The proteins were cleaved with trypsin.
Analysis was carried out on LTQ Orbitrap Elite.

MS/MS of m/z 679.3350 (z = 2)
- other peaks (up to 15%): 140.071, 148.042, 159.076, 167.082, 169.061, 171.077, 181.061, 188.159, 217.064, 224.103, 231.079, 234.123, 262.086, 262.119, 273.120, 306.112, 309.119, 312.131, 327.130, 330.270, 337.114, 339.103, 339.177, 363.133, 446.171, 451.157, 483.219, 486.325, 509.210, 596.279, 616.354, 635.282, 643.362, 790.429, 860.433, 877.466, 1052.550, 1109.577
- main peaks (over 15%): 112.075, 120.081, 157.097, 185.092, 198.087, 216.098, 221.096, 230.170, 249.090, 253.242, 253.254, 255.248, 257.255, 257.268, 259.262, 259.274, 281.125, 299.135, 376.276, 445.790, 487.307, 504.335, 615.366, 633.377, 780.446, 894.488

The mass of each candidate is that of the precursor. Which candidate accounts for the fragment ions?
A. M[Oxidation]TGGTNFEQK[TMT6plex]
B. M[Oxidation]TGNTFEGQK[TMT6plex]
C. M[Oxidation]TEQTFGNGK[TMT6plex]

Answer: A
The number of matched b and y ions is 10 for A, 6 for B and 3 for C.

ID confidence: firm, 99%
Marked peaks: y(1) (376.28), y(2) (504.34), y(3) (633.38), y(4) (780.45), y(5) (894.49), y(7) (1052.55), y(8) (1109.58), b(2) (249.09), b(3) (306.11), b(4) (363.13), y(2)-H2O (486.33), y(2)-NH3 (487.31), y(3)-H2O (615.37), y(3)-NH3 (616.35), y(5)-NH3 (877.47), b(2)-CH4SO (185.09), b(2)-H2O (231.08), b(4)-CH4SO (299.14), b(5)-H2O (446.17), a(2) (221.10), TGG-H2O internal (198.09), TGG internal (216.10), GTN internal (273.12), F immonium (120.08), tag ion (230.17)